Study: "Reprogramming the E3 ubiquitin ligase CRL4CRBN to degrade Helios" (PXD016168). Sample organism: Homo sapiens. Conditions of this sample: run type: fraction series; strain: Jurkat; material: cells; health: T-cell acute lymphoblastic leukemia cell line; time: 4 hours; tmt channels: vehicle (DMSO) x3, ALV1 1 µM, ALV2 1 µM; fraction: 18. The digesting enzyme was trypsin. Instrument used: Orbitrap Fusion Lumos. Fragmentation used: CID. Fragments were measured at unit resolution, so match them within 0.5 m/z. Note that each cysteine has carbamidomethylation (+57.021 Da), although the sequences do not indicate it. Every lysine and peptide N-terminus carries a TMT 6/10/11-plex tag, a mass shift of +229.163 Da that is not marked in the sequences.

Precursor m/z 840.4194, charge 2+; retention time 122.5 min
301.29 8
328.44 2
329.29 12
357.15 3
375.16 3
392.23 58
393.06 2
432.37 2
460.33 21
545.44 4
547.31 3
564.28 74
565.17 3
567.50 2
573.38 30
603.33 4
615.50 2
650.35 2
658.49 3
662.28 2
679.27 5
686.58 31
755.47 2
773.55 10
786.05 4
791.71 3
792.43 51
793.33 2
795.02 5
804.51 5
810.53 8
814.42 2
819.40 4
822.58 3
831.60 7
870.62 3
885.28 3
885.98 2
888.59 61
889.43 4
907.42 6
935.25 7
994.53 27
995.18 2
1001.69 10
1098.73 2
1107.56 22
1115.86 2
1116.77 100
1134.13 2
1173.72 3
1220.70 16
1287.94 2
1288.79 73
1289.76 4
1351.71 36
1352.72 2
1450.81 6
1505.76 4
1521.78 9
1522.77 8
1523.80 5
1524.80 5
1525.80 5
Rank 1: VMLISDIDGDGCR (99%)
Mods: only the fixed ones
Molecular formula: C66[13C]4H119N18[15N]O24S2
Mass error: +1.3 ppm
Matched intensity: 86%
Bonds covered: 11 of 12
Protein's organism: Homo sapiens
Neutral mass: 1678.824 Da
Residues the ladder does not order: G11-C12
Assignments:
301.29,a1
329.29,b1
375.16,y3-NH3
392.23,y3
393.06,y3 isotope
432.37,a2
460.33,b2
545.44,a3
547.31,y5-NH3
564.28,y5
565.17,y5 isotope
573.38,b3
658.49,a4
662.28,y6-NH3
679.27,y6
686.58,b4
755.47,b5-H2O
773.55,b5
792.43,y7
793.33,y7 isotope
831.60,p-H2O++
870.62,b6-H2O
888.59,b6
907.42,y8
994.53,y9
1001.69,b7
1098.73,b8-H2O
1107.56,y10
1116.77,b8
1173.72,b9
1220.70,y11
1288.79,b10
1289.76,b10 isotope
1351.71,y12
1352.72,y12 isotope
1505.76,b12